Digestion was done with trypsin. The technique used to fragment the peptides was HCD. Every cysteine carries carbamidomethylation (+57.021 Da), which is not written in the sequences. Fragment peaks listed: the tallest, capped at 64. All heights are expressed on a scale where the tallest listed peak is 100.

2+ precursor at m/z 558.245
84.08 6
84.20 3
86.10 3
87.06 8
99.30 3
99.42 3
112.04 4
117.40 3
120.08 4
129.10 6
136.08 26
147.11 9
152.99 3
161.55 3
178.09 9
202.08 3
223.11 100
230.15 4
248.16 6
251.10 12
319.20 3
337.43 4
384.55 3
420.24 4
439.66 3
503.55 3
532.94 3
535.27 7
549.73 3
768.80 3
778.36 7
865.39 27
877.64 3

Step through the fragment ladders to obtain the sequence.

The precursor at m/z 558.245 with charge 2+ has a neutral mass of 1114.475 Da.

The y series goes from the C-terminus, and its starting value is water plus a proton (19.018):
y1 147.11: +128.09 = K
y2 248.16: +101.05 = T
y3 319.20: +71.04 = A
y4 420.24: +101.04 = T
y5 535.27: +115.03 = D
y7 778.36: +243.09 = maybe D + Q, or E + N, or G + W; order not shown
y8 865.39: +87.03 = S
The last y ion falls 250.09 short of MH+, which corresponds to maybe S + Y; order not shown

Result: {250.09}S{243.09}DTATK, incomplete where a mass is shown.

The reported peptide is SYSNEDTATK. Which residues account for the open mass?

- SY: calculated 250.095, observed 250.09
- NE: calculated 243.086, observed 243.09
Its calculated mass is 1114.478 Da, and the precursor gives 1114.475.

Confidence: confident
Fragment matches: imm. K-NH3 (84.08), imm. N (87.06), y1-H2O (129.10), imm. Y (136.08), y1 (147.11), internal SN (202.08), a2 (223.11), y2-H2O (230.15), y2 (248.16), b2 (251.10), y3 (319.20), y4 (420.24), y5 (535.27), precursor-NH3++ (549.73), y7 (778.36), y8 (865.39)